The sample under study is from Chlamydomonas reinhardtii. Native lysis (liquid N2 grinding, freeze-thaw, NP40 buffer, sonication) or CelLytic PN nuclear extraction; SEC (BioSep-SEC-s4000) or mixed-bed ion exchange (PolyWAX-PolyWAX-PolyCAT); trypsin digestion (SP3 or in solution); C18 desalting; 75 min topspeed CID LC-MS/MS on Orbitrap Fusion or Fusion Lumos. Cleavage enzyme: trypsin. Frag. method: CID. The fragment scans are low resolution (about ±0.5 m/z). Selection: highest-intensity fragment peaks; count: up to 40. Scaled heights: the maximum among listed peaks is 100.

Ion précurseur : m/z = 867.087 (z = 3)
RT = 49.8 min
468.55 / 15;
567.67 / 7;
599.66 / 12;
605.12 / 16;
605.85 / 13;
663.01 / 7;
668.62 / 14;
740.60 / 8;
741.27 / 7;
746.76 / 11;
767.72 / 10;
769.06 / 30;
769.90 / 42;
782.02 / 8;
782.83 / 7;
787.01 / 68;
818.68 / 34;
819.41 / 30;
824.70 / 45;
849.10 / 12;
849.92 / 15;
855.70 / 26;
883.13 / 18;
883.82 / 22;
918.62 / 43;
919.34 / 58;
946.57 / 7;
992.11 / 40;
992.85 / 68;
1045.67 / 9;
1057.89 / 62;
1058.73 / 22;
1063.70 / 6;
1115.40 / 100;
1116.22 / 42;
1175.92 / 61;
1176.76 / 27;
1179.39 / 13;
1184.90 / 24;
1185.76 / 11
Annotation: [(605.12, "y11++"), (740.60, "y14++ +GVD"), (769.06, "y15++ +G"), (818.68, "y16++ +V"), (883.13, "y17++ +E"), (918.62, "y18++ +A"), (992.11, "y19++ +F"), (1057.89, "y20++ +M"), (1115.40, "y21++ +D"), (1179.39, "y22++ +K"), (1063.70, "b9"), (1045.67, "b20++"), (1184.90, "b22++ +YD"), (946.57, "b8-H2O")]
Peptide call: ELKDMFAEVGGVDRADVVTGYDGR - confident, 99%
Modifications: none; Formula: C111H175N31O39S; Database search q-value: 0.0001; From protein: Gbp1p (GBP1, Q39568); Position in protein: 158-181; Taxon: Chlamydomonas reinhardtii; Measured neutral mass: 2598.239 Da; Residues the ladder does not order: E1-L2, G11-D13, R14-G20, Y21-D22, G23-R24